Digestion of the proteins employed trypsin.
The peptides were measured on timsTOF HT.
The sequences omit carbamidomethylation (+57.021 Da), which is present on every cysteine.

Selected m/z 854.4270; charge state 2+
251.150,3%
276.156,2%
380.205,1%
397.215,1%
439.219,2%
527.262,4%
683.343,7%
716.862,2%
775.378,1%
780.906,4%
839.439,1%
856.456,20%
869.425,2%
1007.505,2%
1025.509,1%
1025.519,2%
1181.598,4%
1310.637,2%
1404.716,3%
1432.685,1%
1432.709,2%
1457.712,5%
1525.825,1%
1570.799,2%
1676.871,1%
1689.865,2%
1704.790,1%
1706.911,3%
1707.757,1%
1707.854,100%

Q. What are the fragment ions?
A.
- b2+, 251.150
- y2+, 276.156
- b3-H2O+, 380.205
- y3+, 439.219
- b4+, 527.262
- y5+, 683.343
- b11++, 716.862
- b12++, 780.906
- b7+, 839.439
- y6+, 869.425
- b8-H2O+, 1007.505
- b8+, 1025.519
- y9+, 1181.598
- y10+, 1310.637
- a11+, 1404.716
- b11+, 1432.709
- y11+, 1457.712
- y12+, 1570.799
- parent+, 1707.854

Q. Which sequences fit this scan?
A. {"HIFEPSKWPFYKE": "99%"}

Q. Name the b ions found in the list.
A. b2, b4, b7, b8, b11 and b12.